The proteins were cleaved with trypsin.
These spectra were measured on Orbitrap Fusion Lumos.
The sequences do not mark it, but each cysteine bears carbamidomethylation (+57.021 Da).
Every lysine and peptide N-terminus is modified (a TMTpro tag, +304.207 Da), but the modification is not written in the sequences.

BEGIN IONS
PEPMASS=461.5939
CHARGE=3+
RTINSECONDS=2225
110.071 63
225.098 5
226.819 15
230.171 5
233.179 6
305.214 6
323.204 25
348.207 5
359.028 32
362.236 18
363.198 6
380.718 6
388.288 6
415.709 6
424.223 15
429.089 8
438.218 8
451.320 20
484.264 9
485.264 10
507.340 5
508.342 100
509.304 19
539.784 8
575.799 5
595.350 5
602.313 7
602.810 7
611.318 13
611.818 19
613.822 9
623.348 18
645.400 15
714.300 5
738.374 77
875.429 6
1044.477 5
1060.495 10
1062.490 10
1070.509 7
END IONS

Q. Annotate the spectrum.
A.
immonium H 110.071
whole tag 305.214
y3(2+) 323.204
b1 362.236
y4(2+) 380.718
b5(2+) 438.218
y1 451.320
y2 508.342
b2 509.304
a3 595.350
b3 623.348
y3 645.400
b4 738.374
b5 875.429

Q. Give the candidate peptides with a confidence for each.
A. GFNDHGK
Probability correct: 0.99

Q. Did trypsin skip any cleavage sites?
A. No site was missed.

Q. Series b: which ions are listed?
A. b1, b2, b3, b4 and b5.